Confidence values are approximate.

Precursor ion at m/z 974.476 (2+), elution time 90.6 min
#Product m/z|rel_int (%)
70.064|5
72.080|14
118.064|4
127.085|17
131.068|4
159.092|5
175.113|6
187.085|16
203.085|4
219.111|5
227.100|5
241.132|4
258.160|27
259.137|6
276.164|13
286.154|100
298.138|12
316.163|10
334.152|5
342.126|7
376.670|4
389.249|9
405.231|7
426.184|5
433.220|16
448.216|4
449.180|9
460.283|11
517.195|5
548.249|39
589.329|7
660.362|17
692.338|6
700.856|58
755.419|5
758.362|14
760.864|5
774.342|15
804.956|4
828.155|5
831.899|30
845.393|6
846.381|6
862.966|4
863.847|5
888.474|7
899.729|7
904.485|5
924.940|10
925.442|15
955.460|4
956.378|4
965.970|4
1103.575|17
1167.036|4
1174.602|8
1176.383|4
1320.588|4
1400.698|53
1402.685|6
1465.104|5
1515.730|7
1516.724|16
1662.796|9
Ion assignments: 70.06 P immonium | 72.08 V immonium | 159.09 W immonium | 227.10 int(PE) | 258.16 a2 | 259.14 y2-NH3 | 276.16 y2 | 286.15 b2 | 298.14 int(PEA) | 334.15 int(WF) | 342.13 int(DPE) | 389.25 y3 | 405.23 a3 | 433.22 b3 | 449.18 int(WFD) | 460.28 y4 | 548.25 b4 | 589.33 y5 | 660.36 y6 | 692.34 y13-NH3(2+) | 700.86 y13(2+) | 758.36 y14(2+) | 774.34 b6 | 831.90 y15(2+) | 888.47 y8 | 924.94 y16(2+) | 925.44 y16(2+) 13C | 965.97 precursor-NH3(2+) | 1103.58 y10 | 1174.60 y11 | 1400.70 y13 | 1515.73 y14 | 1662.80 y15
Best match: VWFDPEAQSDIAEAITR
Reliability: 0.99
Calculated mass: 1946.9374 Da
Explained intensity: 75%
Bonds covered: 12 of 16
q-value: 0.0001
Measured neutral mass: 1946.937 Da
Residues whose order the peaks leave open: P5-E6, Q8-S9, D10-I11, T16-R17

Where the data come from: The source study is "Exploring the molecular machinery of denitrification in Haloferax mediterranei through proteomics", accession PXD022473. Sampled organism(s): Haloferax mediterranei ATCC 33500. Conditions of this sample: strain: R-4 (ATCC 33500); material: membrane fraction (detergent micelles); genotype: wild type; treatment: anaerobic with 50 mM nitrate (denitrifying); time: 6 days anaerobic incubation; medium: 20% salt water with 0.5% yeast extract; extract: Triton X-100 solubilised membrane proteins; method: reversed-phase peptide LC, positive ESI QTOF, Auto MS/MS. enzyme=trypsin. Fragmentation type: CID.